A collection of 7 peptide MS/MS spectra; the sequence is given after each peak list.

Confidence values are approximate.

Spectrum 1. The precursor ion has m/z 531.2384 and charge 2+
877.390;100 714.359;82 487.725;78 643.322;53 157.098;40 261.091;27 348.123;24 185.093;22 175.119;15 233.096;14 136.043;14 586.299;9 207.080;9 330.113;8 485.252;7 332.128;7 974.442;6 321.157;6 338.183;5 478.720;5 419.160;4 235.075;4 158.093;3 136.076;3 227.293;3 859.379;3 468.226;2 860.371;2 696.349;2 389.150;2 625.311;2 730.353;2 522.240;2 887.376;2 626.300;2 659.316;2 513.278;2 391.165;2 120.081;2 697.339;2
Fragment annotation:
* 120.081 = imm. F
* 136.076 = imm. Y
* 157.098 = a2+
* 158.093 = y1-NH3+
* 175.119 = y1+
* 185.093 = b2+
* 207.080 = int(M[+31.9898]A-CO)
* 233.096 = int(PM[+31.9898]-CO)
* 235.075 = int(M[+31.9898]A)
* 261.091 = int(PM[+31.9898])
* 321.157 = y2-NH3+
* 330.113 = b3-H2O+
* 332.128 = int(PM[+31.9898]A)
* 338.183 = y2+
* 348.123 = b3+
* 389.150 = int(PM[+31.9898]AG)
* 391.165 = a4+
* 419.160 = b4+
* 468.226 = y3-NH3+
* 478.720 = y8-H2O++
* 485.252 = y3+
* 487.725 = y8++
* 522.240 = precursor-H2O++
* 586.299 = y4+
* 625.311 = y5-H2O+
* 626.300 = y5-NH3+
* 643.322 = y5+
* 696.349 = y6-H2O+
* 697.339 = y6-NH3+
* 714.359 = y6+
* 859.379 = y7-H2O+
* 860.371 = y7-NH3+
* 877.390 = y7+
* 974.442 = y8+
Peptide: SPM[+31.9898]AGTFYR (confidence 90%)
Neutral mass: 1060.462 Da

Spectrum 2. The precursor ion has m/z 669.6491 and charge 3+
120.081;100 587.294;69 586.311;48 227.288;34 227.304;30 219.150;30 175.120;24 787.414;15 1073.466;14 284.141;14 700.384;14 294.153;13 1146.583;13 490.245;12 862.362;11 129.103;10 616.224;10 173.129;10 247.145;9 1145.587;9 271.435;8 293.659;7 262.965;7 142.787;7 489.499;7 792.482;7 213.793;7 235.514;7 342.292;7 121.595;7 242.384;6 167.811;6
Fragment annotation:
* 120.081 = imm. F
* 175.120 = y1+
* 219.150 = a2+
* 247.145 = b2+
* 284.141 = int(PW)
* 294.153 = y4++
* 490.245 = y3+
* 587.294 = y4+
* 700.384 = y5+
* 787.414 = y6+
* 862.362 = b7+
* 1073.466 = b9+
* 1145.587 = y9+
Peptide: VFC[+45.9877]VHTEPNFSLPWQ[+0.9840]R (confidence 98%)
Neutral mass: 2005.925 Da

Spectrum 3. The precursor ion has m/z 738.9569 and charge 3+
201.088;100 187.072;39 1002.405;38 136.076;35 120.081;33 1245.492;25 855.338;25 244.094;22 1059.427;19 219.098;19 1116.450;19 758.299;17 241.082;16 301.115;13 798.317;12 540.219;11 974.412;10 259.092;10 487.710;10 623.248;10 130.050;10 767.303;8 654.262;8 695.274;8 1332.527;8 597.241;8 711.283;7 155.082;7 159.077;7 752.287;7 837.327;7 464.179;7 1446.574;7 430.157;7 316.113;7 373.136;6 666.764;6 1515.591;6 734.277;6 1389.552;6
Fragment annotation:
* 120.081 = imm. F
* 136.076 = imm. Y
* 159.077 = int(GE-CO)
* 187.072 = int(GE)
* 201.088 = y2-H2O+
* 219.098 = y2+
* 241.082 = int(EE-H2O)
* 244.094 = int(GGE)
* 259.092 = int(EE)
* 301.115 = int(GGGE)
* 316.113 = int(GEE)
* 373.136 = int(GGEE)
* 540.219 = b7+
* 597.241 = b8+
* 623.248 = b16++
* 654.262 = b9+
* 666.764 = b17++
* 695.274 = b18++
* 711.283 = b10+
* 758.299 = b20-H2O++
* 767.303 = b20++
* 798.317 = b11+
* 837.327 = b12-H2O+
* 855.338 = b12+
* 974.412 = a13+
* 1002.405 = b13+
* 1059.427 = b14+
* 1116.450 = b15+
* 1245.492 = b16+
* 1332.527 = b17+
* 1389.552 = b18+
* 1446.574 = b19+
* 1515.591 = b20-H2O+
Peptide: GGSGGSHGGGSGFGGESGGSYGGGEEA (confidence 99%)
Neutral mass: 2213.849 Da
Peptide ends: one end was not made by the enzyme

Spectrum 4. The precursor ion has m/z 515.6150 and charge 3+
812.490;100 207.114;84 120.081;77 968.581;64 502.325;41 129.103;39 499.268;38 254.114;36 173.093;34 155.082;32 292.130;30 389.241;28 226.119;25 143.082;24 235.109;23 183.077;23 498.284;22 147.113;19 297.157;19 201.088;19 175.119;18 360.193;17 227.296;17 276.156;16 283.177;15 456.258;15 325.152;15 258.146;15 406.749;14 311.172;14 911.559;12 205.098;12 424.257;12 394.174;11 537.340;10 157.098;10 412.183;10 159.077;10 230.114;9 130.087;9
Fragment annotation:
* 120.081 = imm. F
* 129.103 = y1-H2O+
* 130.087 = y1-NH3+
* 143.082 = int(AA)
* 147.113 = y1+
* 157.098 = int(GV)
* 159.077 = int(AS)
* 173.093 = a2+
* 183.077 = b2-H2O+
* 201.088 = b2+
* 205.098 = int(FG)
* 207.114 = int(SF-CO)
* 230.114 = int(AAS)
* 235.109 = int(SF)
* 254.114 = b3-H2O+
* 258.146 = y2-H2O+
* 276.156 = y2+
* 292.130 = int(SFG)
* 297.157 = int(VNT[-18.0106])
* 311.172 = int(NT[-18.0106]I)
* 325.152 = b4-H2O+
* 389.241 = y3+
* 406.749 = y7++
* 412.183 = b5-H2O+
* 424.257 = int(NT[-18.0106]IL)
* 502.325 = y4+
* 812.490 = y7+
* 911.559 = y8+
* 968.581 = y9+
Peptide: EAAASFGVNT[-18.0106]ILLEK (confidence 85%)
Neutral mass: 1543.823 Da

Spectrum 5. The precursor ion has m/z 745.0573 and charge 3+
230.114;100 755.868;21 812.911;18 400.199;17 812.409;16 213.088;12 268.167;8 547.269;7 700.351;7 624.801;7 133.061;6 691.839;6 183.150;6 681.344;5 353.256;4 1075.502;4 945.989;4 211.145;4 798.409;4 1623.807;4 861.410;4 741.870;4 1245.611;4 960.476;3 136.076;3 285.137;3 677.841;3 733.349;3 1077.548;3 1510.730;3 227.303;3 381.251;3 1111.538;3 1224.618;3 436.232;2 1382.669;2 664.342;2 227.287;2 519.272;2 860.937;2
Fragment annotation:
* 133.061 = y1+
* 136.076 = imm. Y
* 183.150 = int(LP-CO)
* 211.145 = int(LP)
* 213.088 = y2-NH3+
* 230.114 = y2+
* 268.167 = int(PIG)
* 285.137 = int(HF)
* 381.251 = int(LPIG)
* 400.199 = b3+
* 436.232 = int(LGHQ)
* 519.272 = a4+
* 547.269 = b4+
* 691.839 = b11++
* 733.349 = b5+
* 755.868 = b12++
* 812.409 = b13++
* 812.911 = b13++ M+1
* 860.937 = b14++
* 861.410 = b6+
* 945.989 = b16++
* 960.476 = b7+
* 1075.502 = b8+
* 1245.611 = b10+
* 1382.669 = b11+
* 1510.730 = b12+
* 1623.807 = b13+
Peptide: VYHFWQVDLGHQLPIGLPN (confidence 99%)
Neutral mass: 2232.150 Da
Peptide ends: one end was not made by the enzyme

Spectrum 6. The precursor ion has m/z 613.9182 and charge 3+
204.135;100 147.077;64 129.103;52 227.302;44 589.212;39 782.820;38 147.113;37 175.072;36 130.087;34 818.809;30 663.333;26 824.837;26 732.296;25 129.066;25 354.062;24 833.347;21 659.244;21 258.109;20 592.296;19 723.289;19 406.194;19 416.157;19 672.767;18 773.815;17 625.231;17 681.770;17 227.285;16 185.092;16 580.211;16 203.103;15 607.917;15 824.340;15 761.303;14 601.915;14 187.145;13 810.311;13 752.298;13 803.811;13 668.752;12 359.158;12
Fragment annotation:
* 129.103 = y1-H2O+
* 130.087 = y1-NH3+
* 147.077 = a2+
* 147.113 = y1+
* 175.072 = b2+
* 185.092 = int(TT-H2O)
* 203.103 = int(TT)
* 204.135 = y2+
* 258.109 = b3-H2O+
* 359.158 = b4-H2O+
* 406.194 = y4+
* 592.296 = y6+
* 607.917 = precursor-H2O+++
* 625.231 = y13++
* 663.333 = y7+
* 672.767 = y14-H2O++
* 681.770 = y14++
* 723.289 = y15-H2O++
* 732.296 = y15++
* 773.815 = y16-H2O++
* 782.820 = y16++
* 824.340 = y17-H2O++
* 824.837 = y17-NH3++
* 833.347 = y17++
Peptide: SSTTTISDGSSDASVSDGK + a calcium ion in place of two protons (+37.947 Da) (site open) (confidence 90%)
Neutral mass: 1838.733 Da

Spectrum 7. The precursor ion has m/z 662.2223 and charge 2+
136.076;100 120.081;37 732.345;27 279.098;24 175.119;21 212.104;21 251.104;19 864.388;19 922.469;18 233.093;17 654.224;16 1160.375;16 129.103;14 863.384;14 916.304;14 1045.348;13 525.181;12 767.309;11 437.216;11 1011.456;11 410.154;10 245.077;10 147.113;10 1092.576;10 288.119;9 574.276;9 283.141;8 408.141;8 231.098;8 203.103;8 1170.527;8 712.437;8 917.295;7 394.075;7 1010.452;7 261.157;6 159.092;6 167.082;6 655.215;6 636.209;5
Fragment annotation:
* 129.103 = y1-H2O+
* 136.076 = imm. Y
* 147.113 = y1+
* 245.077 = int(N[+0.9840]E)
* 251.104 = a2+
* 261.157 = y2+
* 279.098 = b2+
* 394.075 = int(N[+0.9840]EC[+45.9877])
* 408.141 = b3+
* 410.154 = y3+
* 525.181 = y4+
* 636.209 = y5-H2O+
* 654.224 = y5+
* 767.309 = y6+
* 916.304 = y7+
* 1045.348 = y8+
* 1160.375 = y9+
Peptide: YN[+0.9840]EC[+45.9877]IEDC[+45.9877]NK (confidence 99%)
Neutral mass: 1322.430 Da

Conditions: Species sampled: Arabidopsis thaliana. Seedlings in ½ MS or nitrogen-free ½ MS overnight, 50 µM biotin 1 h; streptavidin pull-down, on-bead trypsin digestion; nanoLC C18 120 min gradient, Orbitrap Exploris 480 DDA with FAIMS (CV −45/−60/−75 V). Conditions of this sample: strain: Col-0; material: seedlings, 7-day-old; extract: streptavidin pull-down of biotinylated proteins, on-bead trypsin digest. The protein sample was treated with trypsin for digestion. Instrument and fragmentation method: Orbitrap Exploris 480, HCD.